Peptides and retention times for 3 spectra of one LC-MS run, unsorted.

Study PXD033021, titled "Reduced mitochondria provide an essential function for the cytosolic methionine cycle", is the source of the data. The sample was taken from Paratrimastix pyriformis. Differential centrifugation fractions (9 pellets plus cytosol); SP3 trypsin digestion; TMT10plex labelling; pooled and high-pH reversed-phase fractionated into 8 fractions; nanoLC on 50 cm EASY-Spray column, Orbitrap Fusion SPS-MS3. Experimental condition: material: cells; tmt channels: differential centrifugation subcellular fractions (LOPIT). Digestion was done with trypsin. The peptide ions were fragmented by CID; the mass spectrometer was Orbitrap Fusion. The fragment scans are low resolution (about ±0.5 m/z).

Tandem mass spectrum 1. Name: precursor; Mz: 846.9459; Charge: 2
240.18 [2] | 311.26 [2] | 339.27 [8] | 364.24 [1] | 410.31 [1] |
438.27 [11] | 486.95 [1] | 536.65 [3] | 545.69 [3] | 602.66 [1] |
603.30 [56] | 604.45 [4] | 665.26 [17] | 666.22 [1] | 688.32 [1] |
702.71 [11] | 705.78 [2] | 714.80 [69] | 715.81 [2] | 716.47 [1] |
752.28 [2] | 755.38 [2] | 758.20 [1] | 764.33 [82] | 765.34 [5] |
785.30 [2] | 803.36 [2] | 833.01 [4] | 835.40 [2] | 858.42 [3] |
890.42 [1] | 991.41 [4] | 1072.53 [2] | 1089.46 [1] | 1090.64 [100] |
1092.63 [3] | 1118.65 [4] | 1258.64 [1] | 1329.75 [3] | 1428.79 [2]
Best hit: (tmt)-ANC(cam)IDSTVPAAVVF
Assignment confidence: very high, 99%
Fragment ions:
- 364.24: y3
- 603.30: y6
- 604.45: y6 M+1
- 702.71: y7
- 991.41: b7
- 1090.64: b8
- 1118.65: y11
- 1258.64: b10
- 1329.75: b11
- 1428.79: b12
RT: 140.4 min

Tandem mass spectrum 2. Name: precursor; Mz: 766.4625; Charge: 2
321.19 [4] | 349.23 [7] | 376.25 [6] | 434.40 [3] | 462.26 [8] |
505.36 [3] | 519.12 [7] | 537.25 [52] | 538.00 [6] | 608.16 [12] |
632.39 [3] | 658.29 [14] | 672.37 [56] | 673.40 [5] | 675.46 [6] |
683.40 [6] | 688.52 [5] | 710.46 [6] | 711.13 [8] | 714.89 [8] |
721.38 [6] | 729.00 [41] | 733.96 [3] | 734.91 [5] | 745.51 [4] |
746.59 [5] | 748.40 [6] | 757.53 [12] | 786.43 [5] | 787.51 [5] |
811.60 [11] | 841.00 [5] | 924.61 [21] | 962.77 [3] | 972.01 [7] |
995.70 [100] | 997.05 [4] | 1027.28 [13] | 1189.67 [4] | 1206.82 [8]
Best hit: (tmt)-LNLLQLAPGGHLG
Assignment confidence: very high, 99%
Fragment ions:
- 537.25: y6
- 608.16: y7
- 672.37: b11++
- 683.40: b4
- 721.38: y8
- 729.00: b12++
- 757.53: precursor-H2O++
- 811.60: b5
- 924.61: b6
- 995.70: b7
- 1206.82: b10
RT: 131.8 min

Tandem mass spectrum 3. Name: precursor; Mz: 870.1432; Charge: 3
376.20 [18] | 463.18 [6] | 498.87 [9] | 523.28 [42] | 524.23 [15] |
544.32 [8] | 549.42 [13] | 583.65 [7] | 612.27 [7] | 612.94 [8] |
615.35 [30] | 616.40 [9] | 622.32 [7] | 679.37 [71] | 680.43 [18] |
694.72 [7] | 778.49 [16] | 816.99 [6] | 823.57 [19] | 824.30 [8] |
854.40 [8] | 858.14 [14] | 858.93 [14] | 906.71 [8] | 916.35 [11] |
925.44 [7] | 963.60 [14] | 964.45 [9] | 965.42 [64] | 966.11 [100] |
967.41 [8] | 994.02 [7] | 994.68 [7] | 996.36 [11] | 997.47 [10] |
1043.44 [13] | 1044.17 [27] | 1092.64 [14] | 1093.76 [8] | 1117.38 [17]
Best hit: (tmt)-TAAAAPAAAATSGFQEGQVGVFK(tmt)
Assignment confidence: very high, 99%
Fragment ions:
- 376.20: y1
- 498.87: b10++
- 523.28: y2
- 524.23: y2 M+1
- 544.32: b4
- 549.42: b11++
- 612.27: b13-H2O++
- 615.35: b5
- 616.40: b5 M+1
- 622.32: y3
- 679.37: y4
- 680.43: y4 M+1
- 694.72: b14++
- 778.49: y5
- 823.57: b16++
- 854.40: b8
- 916.35: b18++
- 925.44: b9
- 963.60: y7
- 964.45: y7 M+1
- 965.42: b19++
- 994.02: b20++
- 1043.44: b21++
- 1092.64: y8
- 1093.76: y8 M+1
- 1117.38: b22++
RT: 110.2 min